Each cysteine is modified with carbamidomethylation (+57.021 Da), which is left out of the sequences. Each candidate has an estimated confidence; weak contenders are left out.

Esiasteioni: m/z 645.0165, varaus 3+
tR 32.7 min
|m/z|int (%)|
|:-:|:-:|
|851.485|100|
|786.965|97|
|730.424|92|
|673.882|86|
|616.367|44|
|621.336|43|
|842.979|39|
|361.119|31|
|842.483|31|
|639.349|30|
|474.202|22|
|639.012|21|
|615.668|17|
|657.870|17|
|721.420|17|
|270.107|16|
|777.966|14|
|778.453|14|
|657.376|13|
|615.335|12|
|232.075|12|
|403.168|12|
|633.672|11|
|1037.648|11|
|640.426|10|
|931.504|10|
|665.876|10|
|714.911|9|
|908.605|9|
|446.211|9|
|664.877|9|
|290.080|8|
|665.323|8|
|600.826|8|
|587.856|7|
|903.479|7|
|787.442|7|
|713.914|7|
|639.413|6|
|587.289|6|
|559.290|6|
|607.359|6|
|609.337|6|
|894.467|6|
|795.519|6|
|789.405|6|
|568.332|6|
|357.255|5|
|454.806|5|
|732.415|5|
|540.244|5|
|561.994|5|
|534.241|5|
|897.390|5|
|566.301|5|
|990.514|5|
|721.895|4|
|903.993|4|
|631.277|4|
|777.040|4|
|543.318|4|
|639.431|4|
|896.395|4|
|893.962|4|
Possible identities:
* ACELLN(deam)GHEIRPGKPIK (0.99)
Elemental formula: C84H141N25O25S; Precursor mass error: +1.3 ppm; Intensity explained: 78%; Bonds covered: 12 of 16; Precursor neutral mass: 1932.028 Da; Stretches of unproven order: P12-I16
Peak identities: {"y6": 639.41, "y7": 795.52, "y8": 908.61, "y8(2+)": 454.81, "y9": 1037.65, "y10(2+)": 587.86, "y11(2+)": 616.37, "y12(2+)": 673.88, "y13(2+)": 730.42, "y14(2+)": 786.97, "y15(2+)": 851.49, "y16(2+)": 931.50, "y16(3+)": 621.34, "b2": 232.08, "b3": 361.12, "b4": 474.20, "b5": 587.29, "b8": 896.40, "b16(2+)": 893.96, "y11-H2O(2+)": 607.36, "y12-H2O(2+)": 664.88, "y13-H2O(2+)": 721.42, "y14-H2O(2+)": 777.97, "y14-NH3(2+)": 778.45, "y15-H2O(2+)": 842.48, "y15-NH3(2+)": 842.98, "a4": 446.21, "a5": 559.29, "prec-H2O(3+)": 639.01, "internal-CE": 290.08, "internal-CEL": 403.17, "prec-H2O(3+) isotope": 639.35, "b16(2+) isotope": 894.47, "b8 isotope": 897.39}

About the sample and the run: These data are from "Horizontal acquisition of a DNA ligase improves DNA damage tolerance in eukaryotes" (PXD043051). Organism: Adineta vaga. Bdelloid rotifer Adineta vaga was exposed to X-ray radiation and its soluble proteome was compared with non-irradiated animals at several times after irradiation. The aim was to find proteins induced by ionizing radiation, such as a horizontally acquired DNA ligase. Sample details: material: whole animal soluble protein extract. Proteins were subjected to digestion with trypsin. Tandem mass spectra were obtained on timsTOF Pro.